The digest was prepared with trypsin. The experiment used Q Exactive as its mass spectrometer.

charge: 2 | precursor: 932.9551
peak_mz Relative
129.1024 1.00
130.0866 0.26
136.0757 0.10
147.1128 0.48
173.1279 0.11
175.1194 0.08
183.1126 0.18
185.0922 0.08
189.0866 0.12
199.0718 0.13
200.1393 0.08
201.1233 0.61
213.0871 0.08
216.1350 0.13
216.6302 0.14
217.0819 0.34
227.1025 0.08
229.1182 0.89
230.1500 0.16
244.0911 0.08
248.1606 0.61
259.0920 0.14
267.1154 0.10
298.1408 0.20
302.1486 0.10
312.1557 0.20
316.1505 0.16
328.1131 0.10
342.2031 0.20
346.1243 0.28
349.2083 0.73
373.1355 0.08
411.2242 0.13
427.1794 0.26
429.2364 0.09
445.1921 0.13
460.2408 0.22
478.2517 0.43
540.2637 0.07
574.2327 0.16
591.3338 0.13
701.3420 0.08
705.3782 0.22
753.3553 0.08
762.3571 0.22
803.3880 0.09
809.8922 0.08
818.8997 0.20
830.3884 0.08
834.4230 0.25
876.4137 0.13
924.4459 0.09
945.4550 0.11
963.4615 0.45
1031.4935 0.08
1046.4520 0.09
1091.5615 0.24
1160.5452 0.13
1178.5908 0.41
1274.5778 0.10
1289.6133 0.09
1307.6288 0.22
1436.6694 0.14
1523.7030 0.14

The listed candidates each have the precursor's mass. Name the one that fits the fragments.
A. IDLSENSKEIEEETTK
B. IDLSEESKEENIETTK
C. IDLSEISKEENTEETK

B, that is, IDLSEESKEENIETTK. Matching b and y ions: 13 for A, 22 for B and 11 for C.

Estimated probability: 99%
Peak identities:
147.1128: y1+
248.1606: y2+
349.2083: y3+
478.2517: y4+
591.3338: y5+
705.3782: y6+
834.4230: y7+
963.4615: y8+
1091.5615: y9+
1178.5908: y10+
1307.6288: y11+
1436.6694: y12+
1523.7030: y13+
762.3571: y13++
818.8997: y14++
876.4137: y15++
229.1182: b2+
342.2031: b3+
429.2364: b4+
1031.4935: b9+
1160.5452: b10+
1274.5778: b11+
129.1024: y1-H2O+
130.0866: y1-NH3+
230.1500: y2-H2O+
460.2408: y4-H2O+
945.4550: y8-H2O+
1289.6133: y11-H2O+
753.3553: y13-H2O++
809.8922: y14-H2O++
411.2242: b4-H2O+
540.2637: b5-H2O+
201.1233: a2+
924.4459: precursor-NH3++
189.0866: int SE-CO
199.0718: int SE-H2O
216.1350: int SK
217.0819: int SE
244.0911: int EN
259.0920: int EE
298.1408: int DLS-H2O
316.1505: int DLS
328.1131: int SEE-H2O
346.1243: int SEE
373.1355: int EEN
445.1921: int DLSE